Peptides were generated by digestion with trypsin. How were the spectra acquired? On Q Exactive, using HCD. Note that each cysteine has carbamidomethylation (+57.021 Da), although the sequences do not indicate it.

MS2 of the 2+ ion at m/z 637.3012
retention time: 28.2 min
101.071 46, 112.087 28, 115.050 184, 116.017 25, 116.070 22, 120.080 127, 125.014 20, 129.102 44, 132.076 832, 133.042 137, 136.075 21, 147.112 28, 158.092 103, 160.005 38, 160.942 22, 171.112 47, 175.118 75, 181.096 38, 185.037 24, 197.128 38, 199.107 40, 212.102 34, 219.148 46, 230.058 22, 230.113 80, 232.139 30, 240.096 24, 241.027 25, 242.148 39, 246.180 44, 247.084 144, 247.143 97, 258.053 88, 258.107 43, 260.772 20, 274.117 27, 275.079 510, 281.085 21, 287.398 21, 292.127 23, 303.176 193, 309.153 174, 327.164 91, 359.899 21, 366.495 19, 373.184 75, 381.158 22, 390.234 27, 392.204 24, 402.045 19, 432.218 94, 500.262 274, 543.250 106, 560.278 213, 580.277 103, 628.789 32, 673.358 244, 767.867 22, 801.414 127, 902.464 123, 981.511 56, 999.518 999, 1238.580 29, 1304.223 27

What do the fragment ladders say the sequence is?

The precursor sits at m/z 637.3012 with charge 2+, so the neutral mass is 1272.588 Da.

y series, C-terminal end first, starting from the mass of water plus a proton (19.018):
y1 175.118: +156.100 = R
y2 232.139: +57.021 = G
y3 303.176: +71.037 = A
y4 432.218: +129.042 = E
y5 560.278: +128.060 = Q
y6 673.358: +113.080 = L/I
y7 801.414: +128.056 = Q
y8 902.464: +101.050 = T
y9 999.518: +97.054 = P
Subtract the last y ion from the whole peptide (MH+): 274.08 = possibly C(+57.02) + N

Result: <gap 274.08>PTQLQEAGR, incomplete where a mass is shown. Mass does not tell L from I, so L stands for either.

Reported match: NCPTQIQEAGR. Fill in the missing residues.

274.08 Da is NC(cam), whose residues add up to 274.074.
Total: 1272.588 Da calculated, 1272.588 Da from the precursor.

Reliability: very strong
Fragment ions: 101.071 (imm. Q) | 112.087 (imm. R-NH3) | 133.042 (imm. C(cam)) | 158.092 (y1-NH3) | 171.112 (PT-CO internal) | 175.118 (y1) | 181.096 (PT-H2O internal) | 199.107 (PT internal) | 212.102 (TQ-H2O internal) | 230.113 (TQ internal) | 232.139 (y2) | 240.096 (QE-H2O internal) | 242.148 (QI internal) | 247.084 (a2) | 258.053 (b2-NH3) | 258.107 (QE internal) | 275.079 (b2) | 303.176 (y3) | 309.153 (PTQ-H2O internal) | 327.164 (PTQ internal) | 392.204 (y7-H2O^2+) | 432.218 (y4) | 500.262 (y9^2+) | 543.250 (y5-NH3) | 560.278 (y5) | 580.277 (y10^2+) | 628.789 (precursor-NH3^2+) | 673.358 (y6) | 801.414 (y7) | 902.464 (y8) | 981.511 (y9-H2O) | 999.518 (y9)